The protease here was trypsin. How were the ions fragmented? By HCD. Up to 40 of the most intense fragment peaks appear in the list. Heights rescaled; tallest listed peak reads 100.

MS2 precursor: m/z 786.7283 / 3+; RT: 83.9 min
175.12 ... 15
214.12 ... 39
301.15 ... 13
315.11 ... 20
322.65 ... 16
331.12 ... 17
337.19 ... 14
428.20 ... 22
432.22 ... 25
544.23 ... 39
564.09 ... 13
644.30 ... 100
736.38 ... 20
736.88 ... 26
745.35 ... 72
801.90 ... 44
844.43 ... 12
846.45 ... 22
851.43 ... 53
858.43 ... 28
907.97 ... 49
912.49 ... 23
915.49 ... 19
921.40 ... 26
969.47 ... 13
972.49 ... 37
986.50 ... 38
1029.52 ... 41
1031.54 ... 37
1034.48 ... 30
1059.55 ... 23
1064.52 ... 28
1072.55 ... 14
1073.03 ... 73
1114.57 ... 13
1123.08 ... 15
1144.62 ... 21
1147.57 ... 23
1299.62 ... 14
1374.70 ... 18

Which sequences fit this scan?
[+43.0058]-AVSNEIVRFPTDQLTPDQER 0.99

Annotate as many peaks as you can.
175.12 -> y1, 432.22 -> y3, 644.30 -> y5, 322.65 -> y5 2+, 745.35 -> y6, 858.43 -> y7, 1299.62 -> y11, 801.90 -> y13 2+, 851.43 -> y14 2+, 907.97 -> y15 2+, 972.49 -> y16 2+, 1029.52 -> y17 2+, 1073.03 -> y18 2+, 214.12 -> b2, 301.15 -> b3, 544.23 -> b5, 912.49 -> b8, 1059.55 -> b9, 969.47 -> y8-NH3, 1064.52 -> y18-NH3 2+, 331.12 -> internal-SNE

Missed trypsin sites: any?
1, C-terminal to R8.

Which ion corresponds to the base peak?
Identity of m/z 644.30: y5 - the last 5 residues (PDQER), charge 1+.